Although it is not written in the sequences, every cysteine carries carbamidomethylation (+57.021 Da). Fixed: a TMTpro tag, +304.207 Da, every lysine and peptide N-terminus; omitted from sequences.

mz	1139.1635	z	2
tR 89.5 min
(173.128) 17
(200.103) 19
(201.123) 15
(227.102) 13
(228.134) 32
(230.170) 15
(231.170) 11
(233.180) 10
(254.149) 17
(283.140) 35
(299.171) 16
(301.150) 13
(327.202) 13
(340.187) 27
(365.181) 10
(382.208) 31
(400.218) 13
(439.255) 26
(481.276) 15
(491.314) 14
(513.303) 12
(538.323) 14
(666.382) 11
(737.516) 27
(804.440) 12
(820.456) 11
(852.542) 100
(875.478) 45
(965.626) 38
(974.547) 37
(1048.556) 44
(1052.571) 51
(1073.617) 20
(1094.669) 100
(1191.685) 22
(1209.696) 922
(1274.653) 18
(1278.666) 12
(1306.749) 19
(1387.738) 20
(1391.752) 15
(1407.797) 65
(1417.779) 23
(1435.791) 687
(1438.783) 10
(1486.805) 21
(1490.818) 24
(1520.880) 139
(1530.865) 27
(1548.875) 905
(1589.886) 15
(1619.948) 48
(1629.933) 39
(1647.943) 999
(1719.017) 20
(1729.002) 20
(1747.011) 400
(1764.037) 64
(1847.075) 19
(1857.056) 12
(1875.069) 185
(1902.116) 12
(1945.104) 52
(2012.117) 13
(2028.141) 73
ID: KDIEDPEIVVQATVL
Assignment confidence: 0.99
Other candidates: -
PTMs: only the fixed ones
Molecular formula: C90[13C]14H175N19[15N]4O32
Calculated mass: 2276.3125 Da
Precursor error: -0.0 ppm
Matched intensity: 89%
Backbone bonds with an ion: 13 of 14
Neutral mass: 2276.312 Da
Annotation:
173.128	internal TV-CO
200.103	internal QA
201.123	internal TV
227.102	internal PE
228.134	internal VQ
231.170	y2
283.140	internal QAT-H2O
299.171	internal VQA
301.150	internal QAT
327.202	internal VVQ
340.187	internal PEI
400.218	internal VQAT
439.255	internal PEIV
513.303	y5-H2O
538.323	internal PEIVV
666.382	internal PEIVVQ
737.516	b1
852.542	b2
965.626	b3
1073.617	b14^2
1094.669	b4
1191.685	b5-H2O
1209.696	b5
1306.749	b6
1407.797	a7
1417.779	b7-H2O
1435.791	b7
1520.880	a8
1530.865	b8-H2O
1548.875	b8
1619.948	a9
1629.933	b9-H2O
1647.943	b9
1719.017	a10
1729.002	b10-H2O
1747.011	b10
1847.075	a11
1857.056	b11-H2O
1875.069	b11

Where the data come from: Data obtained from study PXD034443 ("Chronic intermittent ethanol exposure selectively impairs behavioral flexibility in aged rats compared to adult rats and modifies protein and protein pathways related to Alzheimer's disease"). The material is from Rattus norvegicus. Experimental condition: material: hippocampus; time: aged (70 weeks old at start); tmt mix: ethanol gavage and water gavage rats; fraction: 20. Digestion protease: trypsin. Instrument used: Q Exactive HF.